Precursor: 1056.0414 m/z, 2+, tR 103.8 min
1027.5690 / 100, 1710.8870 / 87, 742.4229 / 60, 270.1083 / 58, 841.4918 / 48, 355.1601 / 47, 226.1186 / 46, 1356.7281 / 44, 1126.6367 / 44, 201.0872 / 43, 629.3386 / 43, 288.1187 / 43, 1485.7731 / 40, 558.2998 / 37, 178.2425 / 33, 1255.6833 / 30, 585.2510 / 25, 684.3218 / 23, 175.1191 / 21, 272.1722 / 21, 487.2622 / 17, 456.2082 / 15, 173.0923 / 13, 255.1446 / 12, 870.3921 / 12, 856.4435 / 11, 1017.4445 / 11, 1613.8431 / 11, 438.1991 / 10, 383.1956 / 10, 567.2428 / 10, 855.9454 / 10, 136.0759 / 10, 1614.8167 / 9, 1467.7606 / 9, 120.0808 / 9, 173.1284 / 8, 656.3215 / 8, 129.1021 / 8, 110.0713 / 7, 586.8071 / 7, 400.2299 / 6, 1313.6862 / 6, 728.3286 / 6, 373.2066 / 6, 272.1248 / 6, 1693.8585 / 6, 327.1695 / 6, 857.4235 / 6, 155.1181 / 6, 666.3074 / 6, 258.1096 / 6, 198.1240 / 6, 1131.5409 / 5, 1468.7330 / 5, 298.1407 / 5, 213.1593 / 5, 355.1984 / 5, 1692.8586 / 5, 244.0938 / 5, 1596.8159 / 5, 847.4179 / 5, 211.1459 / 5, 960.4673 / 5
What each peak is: 175.1191 is y1 +R | 272.1722 is y2 +P | 400.2299 is y3 +Q | 487.2622 is y4 +S | 558.2998 is y5 +A | 629.3386 is y6 +A | 742.4229 is y7 +L | 841.4918 is y8 +V | 1027.5690 is y9 +W | 1126.6367 is y10 +V | 1255.6833 is y11 +E | 1356.7281 is y12 +T | 1485.7731 is y13 +E | 1613.8431 is y14 +Q | 1710.8870 is y15 +P | 855.9454 is y15++ | 201.0872 is b2 +AE | 288.1187 is b3 +S | 255.1446 is y2-NH3 | 1467.7606 is y13-H2O | 1468.7330 is y13-NH3 | 1596.8159 is y14-NH3 | 1692.8586 is y15-H2O | 270.1083 is b3-H2O | 383.1956 is b4-H2O | 1693.8585 is b16-H2O | 173.0923 is a2 | 198.1240 is int(PQ-CO) | 211.1459 is int(LP) | 213.1593 is int(VL) | 226.1186 is int(PQ) | 258.1096 is int(QE) | 355.1601 is int(PQE) | 456.2082 is int(PQET) | 585.2510 is int(PQETE) | 684.3218 is int(PQETEV) | 856.4435 is y15++ 13C
Sequences that fit:
  AESLPQETEVWVLAASQPR: 99%
Modified residues: none
Chemical formula: C93H147N25O31
Precursor mass error: -0.6 ppm
Intensity explained: 82%
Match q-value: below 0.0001
Residues the ladder does not order: A1-E2

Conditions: Organism: Moorella thermoacetica ATCC 39073. Sample conditions: strain: ATCC 39073. The proteins were cleaved with trypsin. Setup: Orbitrap Fusion Lumos, HCD.